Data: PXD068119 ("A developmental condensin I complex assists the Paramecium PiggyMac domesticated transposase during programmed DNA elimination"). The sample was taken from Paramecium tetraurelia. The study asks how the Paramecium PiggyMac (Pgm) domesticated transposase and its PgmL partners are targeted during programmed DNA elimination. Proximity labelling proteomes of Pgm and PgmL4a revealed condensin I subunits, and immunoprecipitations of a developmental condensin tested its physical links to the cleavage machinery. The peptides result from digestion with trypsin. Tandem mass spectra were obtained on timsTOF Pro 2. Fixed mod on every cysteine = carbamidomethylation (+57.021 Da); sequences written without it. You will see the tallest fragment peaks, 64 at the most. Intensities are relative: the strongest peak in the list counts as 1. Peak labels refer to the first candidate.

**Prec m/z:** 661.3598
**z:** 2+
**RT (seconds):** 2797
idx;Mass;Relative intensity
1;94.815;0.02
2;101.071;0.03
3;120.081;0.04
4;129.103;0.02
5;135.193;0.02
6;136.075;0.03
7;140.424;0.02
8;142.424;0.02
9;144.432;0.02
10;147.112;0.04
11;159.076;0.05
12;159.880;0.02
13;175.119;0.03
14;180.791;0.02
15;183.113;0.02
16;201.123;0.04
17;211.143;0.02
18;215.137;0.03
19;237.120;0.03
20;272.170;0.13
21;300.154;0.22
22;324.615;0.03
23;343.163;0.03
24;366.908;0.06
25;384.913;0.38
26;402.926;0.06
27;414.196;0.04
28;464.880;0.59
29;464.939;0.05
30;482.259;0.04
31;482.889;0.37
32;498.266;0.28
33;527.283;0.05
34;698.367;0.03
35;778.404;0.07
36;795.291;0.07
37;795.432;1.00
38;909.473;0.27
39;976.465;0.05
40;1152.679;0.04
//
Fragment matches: 175.119 y1 | 272.170 y2 | 498.266 y4 | 795.432 y7 | 909.473 y8 | 300.154 b3 | 527.283 b5 | 778.404 y7-NH3 | 183.113 internal TV-H2O | 201.123 internal TV | 414.196 internal ADLN
Peptide call: LADLNPTVPEPR 99%
Monoisotopic mass: 1320.7038 Da
Error: +1.0 ppm
Matched intensity: 49%
Bond coverage: 6 of 11
Observed mass: 1320.705 Da
Order not shown by the fragments: L1-D3, P6-V8, P9-E10